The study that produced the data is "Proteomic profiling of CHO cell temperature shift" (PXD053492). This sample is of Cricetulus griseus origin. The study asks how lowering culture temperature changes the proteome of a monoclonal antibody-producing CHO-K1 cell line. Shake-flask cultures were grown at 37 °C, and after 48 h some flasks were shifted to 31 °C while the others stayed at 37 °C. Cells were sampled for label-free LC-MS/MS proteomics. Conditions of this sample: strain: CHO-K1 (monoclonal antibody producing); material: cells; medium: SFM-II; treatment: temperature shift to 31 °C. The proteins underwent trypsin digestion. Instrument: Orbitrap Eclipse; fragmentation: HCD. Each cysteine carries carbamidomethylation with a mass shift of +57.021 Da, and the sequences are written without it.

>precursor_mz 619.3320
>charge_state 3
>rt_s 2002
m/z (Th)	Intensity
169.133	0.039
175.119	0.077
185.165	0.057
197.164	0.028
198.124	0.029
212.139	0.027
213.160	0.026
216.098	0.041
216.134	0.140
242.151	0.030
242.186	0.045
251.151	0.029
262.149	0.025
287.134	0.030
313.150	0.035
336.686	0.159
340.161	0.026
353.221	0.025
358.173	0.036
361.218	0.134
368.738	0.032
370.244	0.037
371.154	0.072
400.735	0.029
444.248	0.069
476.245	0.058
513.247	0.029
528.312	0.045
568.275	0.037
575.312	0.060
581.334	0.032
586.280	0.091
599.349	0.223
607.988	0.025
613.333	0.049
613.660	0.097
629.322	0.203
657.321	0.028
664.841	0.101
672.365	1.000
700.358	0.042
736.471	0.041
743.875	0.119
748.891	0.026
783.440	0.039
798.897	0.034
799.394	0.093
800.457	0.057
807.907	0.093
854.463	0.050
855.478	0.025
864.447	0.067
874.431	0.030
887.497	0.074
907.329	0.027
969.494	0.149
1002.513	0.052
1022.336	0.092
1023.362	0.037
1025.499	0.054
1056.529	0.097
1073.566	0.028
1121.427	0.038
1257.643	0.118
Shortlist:
  KLQSAAPSADSKPVDVSR 99%
Mods: none | Intensity explained: 84% | Bond coverage: 16 of 17 | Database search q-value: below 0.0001 | Neutral mass: 1854.974 Da | Order not shown by the fragments: P7-S8
Annotation:
175.119 y1 +R
262.149 y2 +S
361.218 y3 +V
476.245 y4 +D
575.312 y5 +V
672.365 y6 +P
336.686 y6++
800.457 y7 +K
400.735 y7++
887.497 y8 +S
444.248 y8++
1002.513 y9 +D
1073.566 y10 +A
1257.643 y12 +PS
629.322 y12++
664.841 y13++ +A
700.358 y14++ +A
743.875 y15++ +S
807.907 y16++ +Q
864.447 y17++ +L
242.186 b2 +KL
370.244 b3 +Q
528.312 b5 +SA
599.349 b6 +A
783.440 b8 +PS
854.463 b9 +A
969.494 b10 +D
1056.529 b11 +S
798.897 y16-H2O++
799.394 y16-NH3++
353.221 b3-NH3
581.334 b6-H2O
613.333 parent-H2O+++
613.660 parent-NH3+++
198.124 internal-SK-H2O
216.098 internal-QS
216.134 internal-SK
242.151 internal-LQ
287.134 internal-QSA
358.173 internal-QSAA
371.154 internal-PSAD
586.280 internal-PSADSK